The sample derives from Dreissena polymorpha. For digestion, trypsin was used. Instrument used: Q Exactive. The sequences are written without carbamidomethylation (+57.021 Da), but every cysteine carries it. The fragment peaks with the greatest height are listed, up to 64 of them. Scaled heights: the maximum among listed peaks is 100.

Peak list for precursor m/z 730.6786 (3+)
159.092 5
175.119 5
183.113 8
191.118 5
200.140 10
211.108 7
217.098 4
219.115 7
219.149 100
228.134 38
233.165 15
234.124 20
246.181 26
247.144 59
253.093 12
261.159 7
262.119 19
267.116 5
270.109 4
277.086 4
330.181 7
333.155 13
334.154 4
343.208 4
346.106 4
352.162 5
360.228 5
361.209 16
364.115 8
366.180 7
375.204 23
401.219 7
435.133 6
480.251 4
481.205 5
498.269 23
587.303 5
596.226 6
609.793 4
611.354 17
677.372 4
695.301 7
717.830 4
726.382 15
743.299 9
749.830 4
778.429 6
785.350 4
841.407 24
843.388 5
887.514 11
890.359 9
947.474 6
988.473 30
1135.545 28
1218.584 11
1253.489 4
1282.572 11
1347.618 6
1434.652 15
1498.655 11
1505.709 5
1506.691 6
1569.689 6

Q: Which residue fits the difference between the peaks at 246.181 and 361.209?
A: The spacing of 115.028 matches aspartate (D), whose residue mass is 115.027.

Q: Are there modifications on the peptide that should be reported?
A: Yes, namely oxidation on M9.

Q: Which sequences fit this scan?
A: VFLNFASEM(ox)FFDDLHDVK 0.99

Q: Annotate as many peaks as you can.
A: 191.118 internal-FA-CO, 200.140 internal-LN-CO, 219.115 internal-FA, 219.149 a2, 228.134 internal-LN, 233.165 internal-FL-CO, 234.124 internal-NF-CO, 246.181 y2, 247.144 b2, 253.093 internal-HD, 261.159 internal-FL, 262.119 internal-NF, 277.086 internal-EM(ox), 333.155 internal-NFA, 346.106 internal-SEM(ox)-H2O, 352.162 internal-HDV, 360.228 b3, 361.209 y3, 364.115 internal-SEM(ox), 366.180 internal-DLH, 375.204 internal-FLN, 481.205 internal-DDLH, 498.269 y4, 611.354 y5, 717.830 y12-CH4SO^2, 726.382 y6, 749.830 y12^2, 785.350 y13^2, 841.407 y7, 988.473 y8, 1135.545 y9, 1218.584 y10-CH4SO, 1282.572 y10, 1347.618 y11-CH4SO, 1434.652 y12-CH4SO, 1498.655 y12, 1569.689 y13

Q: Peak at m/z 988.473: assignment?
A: That's y8 at m/z 988.473, in other words the last 8 residues (FDDLHDVK), charge 1+.